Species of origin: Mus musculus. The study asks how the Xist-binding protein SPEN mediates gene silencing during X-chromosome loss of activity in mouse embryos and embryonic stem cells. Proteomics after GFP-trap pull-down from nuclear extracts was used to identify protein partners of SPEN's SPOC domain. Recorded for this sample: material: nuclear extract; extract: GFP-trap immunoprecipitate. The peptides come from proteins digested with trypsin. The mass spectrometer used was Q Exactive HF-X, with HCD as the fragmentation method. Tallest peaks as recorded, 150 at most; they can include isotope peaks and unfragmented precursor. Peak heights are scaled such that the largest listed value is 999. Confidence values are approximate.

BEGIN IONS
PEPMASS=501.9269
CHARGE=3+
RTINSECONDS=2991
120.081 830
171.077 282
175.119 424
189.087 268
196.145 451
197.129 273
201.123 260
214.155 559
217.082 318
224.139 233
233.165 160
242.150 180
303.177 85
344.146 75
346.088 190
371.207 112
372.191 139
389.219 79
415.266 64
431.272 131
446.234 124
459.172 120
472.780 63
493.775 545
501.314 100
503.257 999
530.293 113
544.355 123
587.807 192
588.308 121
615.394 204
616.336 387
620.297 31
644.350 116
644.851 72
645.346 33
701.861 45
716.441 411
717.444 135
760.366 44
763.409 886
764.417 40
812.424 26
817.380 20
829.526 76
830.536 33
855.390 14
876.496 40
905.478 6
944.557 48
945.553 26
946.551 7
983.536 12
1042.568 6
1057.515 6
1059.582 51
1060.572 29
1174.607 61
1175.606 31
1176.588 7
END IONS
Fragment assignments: y_1 175.119, y_2 303.177, y_3 431.272, y_4 544.355, y_5 615.394, y_6 716.441, y_7 829.526, y_7^2+ 415.266, y_8 944.557, y_8^2+ 472.780, y_9 1059.582, y_9^2+ 530.293, y_10 1174.607, y_10^2+ 587.807, y_11^2+ 644.350, y_12^2+ 701.861, b_2 217.082, a_2 189.087, internal DLD 344.146, internal DDD 346.088, internal DLDD 459.172, y_10^2+ M+1 588.308, y_11^2+ M+1 644.851, y_6 M+1 717.444, y_7 M+1 830.536, y_8 M+1 945.553, y_8 M+2 946.551, y_10 M+1 1175.606
Likeliest peptide: TDLDDDITALKQR 99%
Mods: none
Theoretical neutral mass: 1502.7577 Da
Explained intensity: 34%
Protein: Parafibromin (Cdc73, Q8JZM7)
Residues: 199-211
Taxon: Mus musculus
Order not shown by the fragments: none
Another precursor seems to contribute: QIFLGGVDR/2 at m/z 502.78, with b_2 242.150, b_3 389.219, y_4 446.234, y_5 503.257, y_7 763.409, y_8 876.496